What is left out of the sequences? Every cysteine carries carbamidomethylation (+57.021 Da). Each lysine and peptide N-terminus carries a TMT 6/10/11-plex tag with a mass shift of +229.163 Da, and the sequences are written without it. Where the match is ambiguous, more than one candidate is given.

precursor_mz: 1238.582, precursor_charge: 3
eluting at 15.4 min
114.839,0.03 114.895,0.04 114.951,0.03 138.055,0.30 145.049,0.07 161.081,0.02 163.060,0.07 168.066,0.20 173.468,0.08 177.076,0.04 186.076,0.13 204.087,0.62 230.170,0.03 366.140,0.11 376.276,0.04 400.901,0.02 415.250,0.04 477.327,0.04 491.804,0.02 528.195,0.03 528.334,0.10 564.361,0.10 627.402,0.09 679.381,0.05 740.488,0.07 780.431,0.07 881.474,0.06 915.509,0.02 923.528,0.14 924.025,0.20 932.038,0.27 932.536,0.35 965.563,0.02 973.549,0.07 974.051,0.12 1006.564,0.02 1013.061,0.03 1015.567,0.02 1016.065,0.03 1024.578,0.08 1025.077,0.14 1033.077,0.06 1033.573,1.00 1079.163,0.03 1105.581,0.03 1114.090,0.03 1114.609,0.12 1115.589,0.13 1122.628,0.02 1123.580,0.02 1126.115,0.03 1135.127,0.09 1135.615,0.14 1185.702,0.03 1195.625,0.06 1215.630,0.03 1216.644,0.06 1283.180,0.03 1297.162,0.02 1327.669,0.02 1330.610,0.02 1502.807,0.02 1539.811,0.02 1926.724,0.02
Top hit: GGAIVLNQTTDSTK plus an N-glycan near 1851 Da; its composition is open, 0.90
Peak identities:
  138.055 HexNAc fragment
  168.066 HexNAc-2H2O
  186.076 HexNAc-H2O
  204.087 HexNAc
  230.170 cleaved tag
  366.140 HexHexNAc
  376.276 y1+
  415.250 b3+
  477.327 y2+
  528.195 Hex2HexNAc
  528.334 b4+
  564.361 y3+
  627.402 b5+
  679.381 y4+
  740.488 b6+
  780.431 y5+
  881.474 y6+
  932.038 Y0++
  932.536 Y0++ iso1
  965.563 b8-NH3+
  1033.573 Y1++
  1105.581 y8-H2O+
  1123.580 y8+
  1297.162 Y4++

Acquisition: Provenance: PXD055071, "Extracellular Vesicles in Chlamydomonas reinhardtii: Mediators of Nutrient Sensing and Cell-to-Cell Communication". The specimen is from Chlamydomonas reinhardtii. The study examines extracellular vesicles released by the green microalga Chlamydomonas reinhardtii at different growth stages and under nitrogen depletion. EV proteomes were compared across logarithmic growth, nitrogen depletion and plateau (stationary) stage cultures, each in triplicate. Conditions of this sample: material: extracellular vesicles from culture medium. Proteins were subjected to digestion with trypsin. Setup: Orbitrap Fusion, HCD.